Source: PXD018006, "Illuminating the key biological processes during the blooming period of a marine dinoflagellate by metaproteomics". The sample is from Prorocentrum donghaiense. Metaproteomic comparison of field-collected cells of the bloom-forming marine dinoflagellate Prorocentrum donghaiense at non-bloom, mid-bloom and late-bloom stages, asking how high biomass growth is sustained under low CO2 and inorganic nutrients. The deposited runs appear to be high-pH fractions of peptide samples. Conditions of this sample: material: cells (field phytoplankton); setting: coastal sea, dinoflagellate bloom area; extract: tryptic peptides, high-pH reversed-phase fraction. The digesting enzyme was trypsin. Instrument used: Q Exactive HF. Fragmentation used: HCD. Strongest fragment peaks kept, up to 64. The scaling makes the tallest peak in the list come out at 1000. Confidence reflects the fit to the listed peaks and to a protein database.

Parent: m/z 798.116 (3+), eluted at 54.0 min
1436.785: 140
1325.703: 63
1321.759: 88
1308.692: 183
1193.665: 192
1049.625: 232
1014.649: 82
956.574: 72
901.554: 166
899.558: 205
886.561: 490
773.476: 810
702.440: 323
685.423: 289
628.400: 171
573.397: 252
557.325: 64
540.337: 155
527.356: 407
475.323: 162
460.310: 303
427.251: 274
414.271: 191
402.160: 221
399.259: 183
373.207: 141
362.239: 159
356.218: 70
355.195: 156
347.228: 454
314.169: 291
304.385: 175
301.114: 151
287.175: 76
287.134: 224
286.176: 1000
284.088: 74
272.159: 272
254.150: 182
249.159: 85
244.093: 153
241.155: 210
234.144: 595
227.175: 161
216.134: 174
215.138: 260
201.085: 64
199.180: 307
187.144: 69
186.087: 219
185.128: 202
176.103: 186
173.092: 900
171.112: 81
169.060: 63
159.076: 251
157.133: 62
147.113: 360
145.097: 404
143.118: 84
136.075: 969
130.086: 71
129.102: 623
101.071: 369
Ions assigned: Q immonium (101.071), y1-18 (129.102), y1-17 (130.086), Y immonium (136.075), int GI-28 (143.118), int TA-28 (145.097), y1 (147.113), int AL-28 (157.133), int TG (159.076), int GI (171.112), int TA (173.092), int AL (185.128), int GQ (186.087), int IT-28 (187.144), int LI-28 (199.180), int AE (201.085), int IT (215.138), y2-18 (216.134), int LI (227.175), y2 (234.144), int QD (244.093), int ITG-18 (254.150), int ITG (272.159), int TAL (286.176), int TGQ (287.134), int GQD (301.114), int LAE (314.169), y3 (347.228), int ELL (356.218), int TGIT (373.207), int TALI (399.259), int TGQD (402.160), b4 (414.271), int LAEL (427.251), y4 (460.310), b5 (527.356), y5 (573.397), b6 (628.400), b7 (685.423), y6 (702.440), y7 (773.476), y8 (886.561), b9 (899.558), b10 (956.574), y9 (1049.625), y11 (1193.665), y12 (1308.692), b14-18 (1325.703)
Rank 1: KTALITGITGQDGSYLAELLLSK (near certain, 99%)
Modifications: none | Formula: C107H182N26O35 | Theoretical neutral mass: 2391.3261 Da | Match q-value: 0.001 | Precursor neutral mass: 2391.326 Da | Residues the ladder does not order: K1-L4, I8-T9, G13-S14